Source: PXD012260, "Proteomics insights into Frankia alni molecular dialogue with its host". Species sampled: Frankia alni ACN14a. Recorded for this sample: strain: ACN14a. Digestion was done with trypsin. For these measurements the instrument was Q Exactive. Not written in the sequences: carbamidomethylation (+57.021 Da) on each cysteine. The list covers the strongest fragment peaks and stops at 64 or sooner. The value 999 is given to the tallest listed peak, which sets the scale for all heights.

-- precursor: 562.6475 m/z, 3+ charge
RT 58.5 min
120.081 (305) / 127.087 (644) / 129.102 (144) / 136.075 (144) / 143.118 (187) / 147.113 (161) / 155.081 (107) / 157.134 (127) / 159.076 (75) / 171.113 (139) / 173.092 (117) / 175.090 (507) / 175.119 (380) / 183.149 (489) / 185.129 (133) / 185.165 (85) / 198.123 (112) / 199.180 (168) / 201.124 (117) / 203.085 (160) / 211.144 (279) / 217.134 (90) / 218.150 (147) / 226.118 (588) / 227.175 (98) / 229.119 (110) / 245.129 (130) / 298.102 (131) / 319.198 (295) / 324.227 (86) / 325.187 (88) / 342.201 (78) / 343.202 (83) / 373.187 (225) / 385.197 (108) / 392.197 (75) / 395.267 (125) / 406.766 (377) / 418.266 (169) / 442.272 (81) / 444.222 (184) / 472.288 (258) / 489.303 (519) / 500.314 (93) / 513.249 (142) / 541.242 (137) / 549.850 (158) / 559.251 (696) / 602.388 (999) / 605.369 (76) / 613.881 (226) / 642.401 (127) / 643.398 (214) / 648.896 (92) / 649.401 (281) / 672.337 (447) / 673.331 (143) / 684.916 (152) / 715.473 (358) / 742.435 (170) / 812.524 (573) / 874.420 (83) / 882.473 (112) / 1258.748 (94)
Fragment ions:
120.081 → Imm-F
129.102 → y1-H2O
147.113 → y1
175.090 → a2
201.124 → y2-NH3
203.085 → b2
218.150 → y2
319.198 → y3
324.227 → internal-LPI
373.187 → internal-PQF
395.267 → internal-PIIA
406.766 → y8²⁺
418.266 → y4
444.222 → internal-PQFA
489.303 → y5
559.251 → internal-PQFAD
602.388 → y6
672.337 → internal-PQFADL
715.473 → y7
742.435 → y14²⁺
812.524 → y8
874.420 → b8
1258.748 → y12
What it could be:
  AMPQFADLPIIAVTAK | 99%
Formula: C78H128N18O21S
Calculated monoisotopic mass: 1684.9222 Da
Mass error: -0.9 ppm
Share of listed intensity explained: 50%
Bond coverage: 10 of 15
Protein match: Circadian input-output histidine kinase CikA (FRAAL6455, Q0RBV2)
Position in protein: 1283-1298
Protein's organism: Frankia alni
Stretches of unproven order: A1-M2, P3-Q4, F5-L8